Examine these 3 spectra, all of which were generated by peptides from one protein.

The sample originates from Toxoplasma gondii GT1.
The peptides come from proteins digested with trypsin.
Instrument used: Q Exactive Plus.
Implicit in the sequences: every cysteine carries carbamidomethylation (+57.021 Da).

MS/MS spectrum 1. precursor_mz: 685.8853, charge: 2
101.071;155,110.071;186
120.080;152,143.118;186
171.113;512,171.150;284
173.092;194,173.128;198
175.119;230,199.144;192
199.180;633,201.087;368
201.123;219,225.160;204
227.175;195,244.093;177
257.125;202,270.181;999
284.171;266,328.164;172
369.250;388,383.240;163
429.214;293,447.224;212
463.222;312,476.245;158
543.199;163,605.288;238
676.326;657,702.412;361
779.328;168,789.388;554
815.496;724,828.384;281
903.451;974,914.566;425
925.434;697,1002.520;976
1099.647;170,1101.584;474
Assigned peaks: imm Q = 101.071; a2 = 173.092; y1 = 175.119; b2 = 201.087; y6 = 702.412; y7 = 815.496; y8 = 914.566; y10 = 1099.647
Call: AEAGQVLSEVVLR [high]
Looks chimeric with: GLVVVNLAEETAR, 2+, precursor 685.89. Ions: b2 = 171.113; b3 = 270.181; b4 = 369.250; y4 = 476.245; y5 = 605.288; y6 = 676.326; y8 = 903.451; y9 = 1002.520; y10 = 1101.584

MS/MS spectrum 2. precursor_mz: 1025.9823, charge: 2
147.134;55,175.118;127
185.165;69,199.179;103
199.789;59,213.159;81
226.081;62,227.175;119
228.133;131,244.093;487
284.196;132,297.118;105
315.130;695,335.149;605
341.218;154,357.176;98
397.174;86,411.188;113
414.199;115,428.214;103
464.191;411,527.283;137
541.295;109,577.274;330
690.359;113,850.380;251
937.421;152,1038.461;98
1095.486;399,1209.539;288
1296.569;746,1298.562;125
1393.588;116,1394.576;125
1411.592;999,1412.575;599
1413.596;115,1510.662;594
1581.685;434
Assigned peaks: y1 = 175.118; a2 = 199.179; NE-H2O internal = 226.081; b2 = 227.175; LN internal = 228.133; NE internal = 244.093; NEA-H2O internal = 297.118; NEA internal = 315.130; y2 = 335.149; b3 = 341.218; LNE internal = 357.176; NEAV internal = 414.199; LNEA internal = 428.214; y3 = 464.191; b5 = 541.295; y4 = 577.274; y5 = 690.359; y6 = 850.380; y7 = 937.421; y8 = 1038.461; y9 = 1095.486; y10 = 1209.539; y11 = 1296.569; y12-H2O = 1393.588; y12-NH3 = 1394.576; y12 = 1411.592; y13 = 1510.662; y14 = 1581.685
Call: LLNEAVDSNGTSCLLECR [high]

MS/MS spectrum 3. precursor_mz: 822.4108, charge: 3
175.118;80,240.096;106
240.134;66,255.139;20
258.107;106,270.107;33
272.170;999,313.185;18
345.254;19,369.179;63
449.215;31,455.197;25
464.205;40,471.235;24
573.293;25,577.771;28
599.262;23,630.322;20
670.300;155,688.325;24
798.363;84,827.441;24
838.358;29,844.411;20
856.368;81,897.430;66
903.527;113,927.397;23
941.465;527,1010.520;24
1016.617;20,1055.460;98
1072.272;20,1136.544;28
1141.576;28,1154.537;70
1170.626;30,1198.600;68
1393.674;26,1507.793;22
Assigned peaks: y1 = 175.118; b2-H2O = 240.096; b2 = 258.107; PGD internal = 270.107; y2 = 272.170; LAQ internal = 313.185; y9++ = 471.235; y5 = 573.293; PGDSEL internal = 599.262; y6 = 688.325; b8-H2O = 838.358; y8 = 844.411; b8 = 856.368; b9 = 927.397; y9 = 941.465; b10 = 1055.460; y11 = 1141.576; b11 = 1154.537; y12 = 1198.600
Call: EQPGDSELAQVLGSLPGVDVSDPR [high]

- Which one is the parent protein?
  Ubiquitin interaction motif family protein (TGGT1_223960, A0A125YXU7).

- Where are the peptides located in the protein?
  LLNEAVDSNGTSCLLECR (156-173), AEAGQVLSEVVLR (174-186), EQPGDSELAQVLGSLPGVDVSDPR (339-362).

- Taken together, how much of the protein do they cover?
  55 of its 388 residues (14%).